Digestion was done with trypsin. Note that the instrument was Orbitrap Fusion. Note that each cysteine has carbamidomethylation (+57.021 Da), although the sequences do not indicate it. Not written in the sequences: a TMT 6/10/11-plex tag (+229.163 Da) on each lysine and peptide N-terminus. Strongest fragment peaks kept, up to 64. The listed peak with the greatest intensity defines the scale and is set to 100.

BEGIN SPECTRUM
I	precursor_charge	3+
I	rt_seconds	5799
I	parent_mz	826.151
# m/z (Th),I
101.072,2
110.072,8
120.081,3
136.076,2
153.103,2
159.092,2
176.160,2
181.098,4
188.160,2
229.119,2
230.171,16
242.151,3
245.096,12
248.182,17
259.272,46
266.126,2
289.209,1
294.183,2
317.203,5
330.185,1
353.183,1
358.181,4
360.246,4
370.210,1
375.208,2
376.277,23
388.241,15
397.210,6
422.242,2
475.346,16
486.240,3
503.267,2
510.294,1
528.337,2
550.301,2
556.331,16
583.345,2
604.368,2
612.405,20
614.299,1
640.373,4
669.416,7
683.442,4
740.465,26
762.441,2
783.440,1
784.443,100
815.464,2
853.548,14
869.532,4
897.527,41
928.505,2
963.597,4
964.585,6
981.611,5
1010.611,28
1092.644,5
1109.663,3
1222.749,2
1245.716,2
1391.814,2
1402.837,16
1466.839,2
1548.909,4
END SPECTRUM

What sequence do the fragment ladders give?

The precursor sits at m/z 826.151 with charge 3+, so the neutral mass is 2475.431 Da.

Reading the y ions from the C-terminus, with water plus a proton (19.018) as the start:
y1 376.277: +357.259 = K(+229.16)
y2 475.346: +99.069 = V
y3 612.405: +137.059 = H
y4 683.442: +71.037 = A
y5 740.465: +57.023 = G
y6 853.548: +113.083 = L/I
y7 981.611: +128.063 = Q
y8 1109.663: +128.052 = Q
y9 1222.749: +113.086 = L/I
y11 1466.839: +244.090 = a gap that fits M(+15.99) + P (order open)
From: last y ion; to: whole peptide (MH+); difference: 1009.60 = an unassigned stretch

Beginning at a proton (1.007), read the b ions from the N-terminus:
b1 317.203: +316.196 = S with the terminal +229.16
b2 388.241: +71.038 = A
b4 556.331: +168.090 = a gap that fits A + P (order open)
b5 669.416: +113.085 = L/I
b6 784.443: +115.027 = D
b7 897.527: +113.084 = L/I
b8 1010.611: +113.084 = L/I

Sequence with mass gaps: SA[168.090 Da]LDLL[244.090 Da]LQQLGAHVK. L is written for L/I.

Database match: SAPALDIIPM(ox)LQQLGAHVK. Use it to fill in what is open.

The gap of 168.090 is PA, calculated 168.090.
The gap of 244.090 is PM(ox), calculated 244.088.
The peptide's calculated mass is 2475.429 Da.

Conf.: 99%
Labelled peaks:
| m/z | ion |
|---|---|
| 101.072 | immonium Q |
| 110.072 | immonium H |
| 229.119 | LD internal |
| 230.171 | tag ion |
| 242.151 | LQ internal |
| 245.096 | PM(ox) internal |
| 266.126 | GAH internal |
| 289.209 | a1 |
| 317.203 | b1 |
| 358.181 | IPM(ox) internal |
| 360.246 | a2 |
| 370.210 | LQQ internal |
| 376.277 | y1 |
| 388.241 | b2 |
| 397.210 | PALD internal |
| 475.346 | y2 |
| 486.240 | PM(ox)LQ internal |
| 510.294 | PALDI internal |
| 528.337 | a4 |
| 556.331 | b4 |
| 612.405 | y3 |
| 614.299 | PM(ox)LQQ internal |
| 669.416 | b5 |
| 683.442 | y4 |
| 740.465 | y5 |
| 784.443 | b6 |
| 853.548 | y6 |
| 869.532 | a7 |
| 897.527 | b7 |
| 964.585 | y7-NH3 |
| 981.611 | y7 |
| 1010.611 | b8 |
| 1092.644 | y8-NH3 |
| 1109.663 | y8 |
| 1222.749 | y9 |
| 1402.837 | y11-CH4SO |
| 1466.839 | y11 |